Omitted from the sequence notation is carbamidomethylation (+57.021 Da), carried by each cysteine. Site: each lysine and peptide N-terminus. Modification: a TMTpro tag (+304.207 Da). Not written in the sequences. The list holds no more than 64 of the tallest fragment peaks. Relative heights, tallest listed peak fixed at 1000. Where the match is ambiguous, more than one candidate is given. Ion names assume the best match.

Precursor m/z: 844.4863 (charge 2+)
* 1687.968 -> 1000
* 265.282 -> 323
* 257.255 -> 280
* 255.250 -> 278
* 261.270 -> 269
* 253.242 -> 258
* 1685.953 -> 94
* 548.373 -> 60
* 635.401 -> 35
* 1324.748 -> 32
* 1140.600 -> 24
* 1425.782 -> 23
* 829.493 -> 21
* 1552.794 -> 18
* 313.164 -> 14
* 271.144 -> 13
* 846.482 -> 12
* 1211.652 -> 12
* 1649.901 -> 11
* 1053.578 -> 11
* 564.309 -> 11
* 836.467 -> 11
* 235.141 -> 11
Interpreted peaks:
mz,ion
1687.97,precursor
548.37,y2
635.40,y3
1140.60,b8
1053.58,b7
564.31,b2
Top hit: CVVGGYLSPK
Confidence in the match: 90%
Formula: C64[13C]14H128N14[15N]4O20S | Calculated monoisotopic mass: 1686.9624 Da | Share of listed intensity explained: 40% | Backbone bonds with an ion: 3 of 9 | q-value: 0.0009

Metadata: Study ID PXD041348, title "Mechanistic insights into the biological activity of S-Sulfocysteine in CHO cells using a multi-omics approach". The sample under study is from Cricetulus griseus. Conditions of this sample: run type: fraction series; strain: CHO-K1 GS; material: cells; extract: tryptic peptides, high pH reversed-phase fraction; fraction: fraction 4. Proteolytic enzyme: trypsin. Which instrument? timsTOF Pro.